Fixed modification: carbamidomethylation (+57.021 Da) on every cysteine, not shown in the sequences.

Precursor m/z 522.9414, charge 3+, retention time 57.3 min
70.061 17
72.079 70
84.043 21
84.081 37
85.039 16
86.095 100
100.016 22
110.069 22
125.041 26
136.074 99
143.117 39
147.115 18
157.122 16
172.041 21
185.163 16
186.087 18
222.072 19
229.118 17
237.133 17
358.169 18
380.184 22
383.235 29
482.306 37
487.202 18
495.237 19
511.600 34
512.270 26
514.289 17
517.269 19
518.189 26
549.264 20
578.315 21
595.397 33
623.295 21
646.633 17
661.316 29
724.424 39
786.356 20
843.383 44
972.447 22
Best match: [Gln->pyro-Glu]-QVFHQYGELVHVK - 0.99
PTMs: cyclisation to pyroglutamate on the N-terminus
Elemental formula: C74H107N19O19
Precursor error: +2.1 ppm
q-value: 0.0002
Protein: Polyadenylate-binding protein RBP45B (L484_012860, W9RQX1)
Measured neutral mass: 1565.802 Da
Residues the ladder does not order: Q1-H4
Fragment ions: y1 +K 147.115; y3 +HV 383.235; y4 +V 482.306; y5 +L 595.397; y6 +E 724.424; b4 495.237; b5 +Q 623.295; b6 +Y 786.356; b7 +G 843.383; b11^2+ 661.316; a1 84.043; p-17^3+ 517.269; VH internal 237.133; immonium V 72.079; immonium K-17 84.081; immonium L/I 86.095; immonium H 110.069; immonium Y 136.074

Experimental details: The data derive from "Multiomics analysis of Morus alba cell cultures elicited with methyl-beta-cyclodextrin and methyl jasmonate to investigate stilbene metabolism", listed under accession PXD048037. This sample is of Morus alba origin. enzyme=trypsin. MS instrument: 6550 iFunnel Q-TOF LC/MS | fragmentation: CID.